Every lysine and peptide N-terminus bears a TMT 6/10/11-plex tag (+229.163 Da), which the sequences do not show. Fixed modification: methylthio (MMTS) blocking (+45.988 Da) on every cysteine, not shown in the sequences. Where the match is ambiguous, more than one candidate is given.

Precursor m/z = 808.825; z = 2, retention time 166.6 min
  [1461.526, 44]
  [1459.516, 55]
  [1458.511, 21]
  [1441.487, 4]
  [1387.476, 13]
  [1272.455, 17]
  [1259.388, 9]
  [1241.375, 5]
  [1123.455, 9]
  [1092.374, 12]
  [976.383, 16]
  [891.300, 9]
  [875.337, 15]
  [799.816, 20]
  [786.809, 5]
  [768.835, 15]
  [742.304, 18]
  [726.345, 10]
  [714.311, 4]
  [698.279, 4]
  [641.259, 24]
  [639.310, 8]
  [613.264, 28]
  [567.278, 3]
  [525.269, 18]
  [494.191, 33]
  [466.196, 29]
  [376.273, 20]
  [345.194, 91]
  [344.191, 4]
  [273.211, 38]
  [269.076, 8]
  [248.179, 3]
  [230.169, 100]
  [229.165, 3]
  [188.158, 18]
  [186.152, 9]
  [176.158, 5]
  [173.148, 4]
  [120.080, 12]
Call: DCFTCSNCK, 0.99
Mods: only the fixed ones
Formula: C58[13C]8H107N13[15N]2O19S6
Matched intensity: 65%
Observed mass: 1615.635 Da
Residues the ladder does not order: none
Fragment ions: cleaved tag = 230.169 | b1 = 345.194 | b2 = 494.191 | a2 = 466.196 | a3 = 613.264 | b3 = 641.259 | parent-H2O++ = 799.816 | y1 = 376.273 | y2 = 525.269 | b4 = 742.304 | y8 = 1272.455 | y6 = 976.383 | y5 = 875.337 | imm(F) = 120.080 | b7 = 1092.374 | y4 = 726.345 | y7 = 1123.455 | b5 = 891.300 | y3 = 639.310 | b8 = 1241.375 | a4 = 714.311

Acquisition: The study's record names Mus musculus and Rattus norvegicus. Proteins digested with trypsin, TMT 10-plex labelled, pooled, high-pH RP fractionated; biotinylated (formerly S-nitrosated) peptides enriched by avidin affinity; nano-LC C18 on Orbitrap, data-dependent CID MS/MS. Proteins were subjected to digestion with trypsin. MS used: Q Exactive HF.